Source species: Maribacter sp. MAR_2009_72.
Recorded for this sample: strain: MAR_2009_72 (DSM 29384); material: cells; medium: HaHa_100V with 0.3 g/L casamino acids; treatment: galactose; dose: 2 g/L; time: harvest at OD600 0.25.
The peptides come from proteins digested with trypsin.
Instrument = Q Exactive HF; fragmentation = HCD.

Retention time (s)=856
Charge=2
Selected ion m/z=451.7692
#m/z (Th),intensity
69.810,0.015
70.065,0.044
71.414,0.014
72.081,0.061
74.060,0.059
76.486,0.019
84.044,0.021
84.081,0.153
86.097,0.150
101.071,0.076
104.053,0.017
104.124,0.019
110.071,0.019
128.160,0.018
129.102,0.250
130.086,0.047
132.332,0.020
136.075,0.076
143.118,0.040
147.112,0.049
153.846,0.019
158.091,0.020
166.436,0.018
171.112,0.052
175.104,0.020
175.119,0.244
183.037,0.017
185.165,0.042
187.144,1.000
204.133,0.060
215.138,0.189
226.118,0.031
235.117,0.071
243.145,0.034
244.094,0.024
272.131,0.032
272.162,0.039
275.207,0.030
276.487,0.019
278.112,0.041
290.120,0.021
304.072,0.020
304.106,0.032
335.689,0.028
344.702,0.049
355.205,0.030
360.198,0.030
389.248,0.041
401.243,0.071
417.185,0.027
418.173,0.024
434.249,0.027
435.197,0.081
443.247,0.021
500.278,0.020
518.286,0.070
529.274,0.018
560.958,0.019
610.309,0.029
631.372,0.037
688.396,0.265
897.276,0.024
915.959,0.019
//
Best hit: TLGIENKK
Estimated confidence: moderate, 70%
Not ruled out: TLGLENKK, very low, 25%
Leucine and isoleucine cannot be told apart here.
Observed mass: 901.524 Da
Ion assignments (best match):
| m/z | ion |
|---|---|
| 74.060 | a1 |
| 84.044 | imm E-H2O |
| 84.081 | imm K-NH3 |
| 86.097 | imm L/I |
| 129.102 | y1-H2O |
| 130.086 | y1-NH3 |
| 143.118 | internal LG-CO |
| 147.112 | y1 |
| 171.112 | internal LG |
| 187.144 | a2 |
| 215.138 | b2 |
| 243.145 | internal NK |
| 244.094 | internal EN |
| 272.162 | b3 |
| 275.207 | y2 |
| 344.702 | y6(2+) |
| 389.248 | y3 |
| 401.243 | y7(2+) |
| 500.278 | y4-H2O |
| 518.286 | y4 |
| 631.372 | y5 |
| 688.396 | y6 |